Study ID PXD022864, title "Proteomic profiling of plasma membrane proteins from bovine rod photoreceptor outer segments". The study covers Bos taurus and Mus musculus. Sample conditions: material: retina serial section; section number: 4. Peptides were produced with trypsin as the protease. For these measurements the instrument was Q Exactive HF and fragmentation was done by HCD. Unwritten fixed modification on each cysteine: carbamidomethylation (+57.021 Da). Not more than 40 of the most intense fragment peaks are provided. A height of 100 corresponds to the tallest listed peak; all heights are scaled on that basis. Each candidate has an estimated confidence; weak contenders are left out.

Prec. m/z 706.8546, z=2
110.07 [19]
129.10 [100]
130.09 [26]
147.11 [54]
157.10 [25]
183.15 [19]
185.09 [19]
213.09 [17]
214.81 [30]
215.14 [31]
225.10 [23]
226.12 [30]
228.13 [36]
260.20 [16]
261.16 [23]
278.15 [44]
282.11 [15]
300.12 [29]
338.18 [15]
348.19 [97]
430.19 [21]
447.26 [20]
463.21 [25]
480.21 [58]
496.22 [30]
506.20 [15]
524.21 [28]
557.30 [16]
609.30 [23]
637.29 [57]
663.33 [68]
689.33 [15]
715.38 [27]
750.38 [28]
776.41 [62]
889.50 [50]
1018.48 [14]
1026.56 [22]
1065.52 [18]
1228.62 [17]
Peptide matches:
- SPDSHLLSLDSNK, 99%
Modifications: none | Theoretical neutral mass: 1411.6943 Da | Bonds covered: 10 of 12 | Source protein: Interphotoreceptor matrix proteoglycan 1 (Impg1, Q8R1W8) | Location: 320-332 | Neutral mass: 1411.695 Da | Stretches of unproven order: S1-P2, S8-L9
Marked peaks: immonium H 110.07, y1-H2O+ 129.10, y1-NH3+ 130.09, y1+ 147.11, a2+ 157.10, b2+ 185.09, PD internal 213.09, SH internal 225.10, y2+ 261.16, b3-H2O+ 282.11, b3+ 300.12, SHL internal 338.18, y3+ 348.19, LDSN internal 430.19, y4+ 463.21, a5+ 496.22, b5-H2O+ 506.20, b5+ 524.21, y10++ 557.30, a6+ 609.30, b6+ 637.29, y6+ 663.33, b7+ 750.38, y7+ 776.41, y8+ 889.50, y9+ 1026.56, b10+ 1065.52, y11+ 1228.62